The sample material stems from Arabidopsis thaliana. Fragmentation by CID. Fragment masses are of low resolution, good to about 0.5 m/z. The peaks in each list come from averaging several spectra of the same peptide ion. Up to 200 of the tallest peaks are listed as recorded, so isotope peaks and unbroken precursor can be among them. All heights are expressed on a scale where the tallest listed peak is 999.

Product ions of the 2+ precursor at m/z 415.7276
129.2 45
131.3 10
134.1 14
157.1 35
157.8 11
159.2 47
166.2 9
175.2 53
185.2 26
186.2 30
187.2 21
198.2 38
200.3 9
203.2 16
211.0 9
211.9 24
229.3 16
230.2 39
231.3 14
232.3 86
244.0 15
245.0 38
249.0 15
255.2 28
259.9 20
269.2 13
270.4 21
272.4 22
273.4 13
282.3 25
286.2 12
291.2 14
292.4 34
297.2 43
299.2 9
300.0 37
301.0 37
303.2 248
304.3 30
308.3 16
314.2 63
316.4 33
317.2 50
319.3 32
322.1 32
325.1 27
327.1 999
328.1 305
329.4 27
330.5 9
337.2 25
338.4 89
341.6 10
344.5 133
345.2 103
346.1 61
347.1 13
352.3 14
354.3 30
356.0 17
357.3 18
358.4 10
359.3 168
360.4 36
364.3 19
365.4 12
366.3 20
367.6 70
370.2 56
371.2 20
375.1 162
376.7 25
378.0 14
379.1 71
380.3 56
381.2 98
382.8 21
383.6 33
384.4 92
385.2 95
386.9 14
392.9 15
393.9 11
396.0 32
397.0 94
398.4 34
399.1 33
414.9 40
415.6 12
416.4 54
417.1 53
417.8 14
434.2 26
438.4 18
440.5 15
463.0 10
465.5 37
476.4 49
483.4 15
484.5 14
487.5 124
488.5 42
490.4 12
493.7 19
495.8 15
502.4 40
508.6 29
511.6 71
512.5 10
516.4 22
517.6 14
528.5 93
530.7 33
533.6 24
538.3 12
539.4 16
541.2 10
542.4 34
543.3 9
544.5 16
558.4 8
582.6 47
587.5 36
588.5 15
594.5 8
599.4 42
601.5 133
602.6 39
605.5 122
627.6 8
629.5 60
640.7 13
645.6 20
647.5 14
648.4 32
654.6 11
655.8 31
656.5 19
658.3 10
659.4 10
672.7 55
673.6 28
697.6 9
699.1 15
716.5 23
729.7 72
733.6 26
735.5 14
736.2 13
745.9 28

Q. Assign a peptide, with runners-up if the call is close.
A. TGANAIAGR - 98%

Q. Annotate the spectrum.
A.
159.2,b2
175.2,y1
230.2,b3
232.3,y2
303.2,y3
344.5,b4
487.5,y5
488.5,y5 M+1
528.5,b6
599.4,b7
601.5,y6
602.6,y6 M+1

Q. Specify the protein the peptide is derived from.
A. Small ribosomal subunit protein uS2z (RPSaA, Q08682), residues 98 to 106.

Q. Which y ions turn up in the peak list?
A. y1, y2, y3, y5 and y6.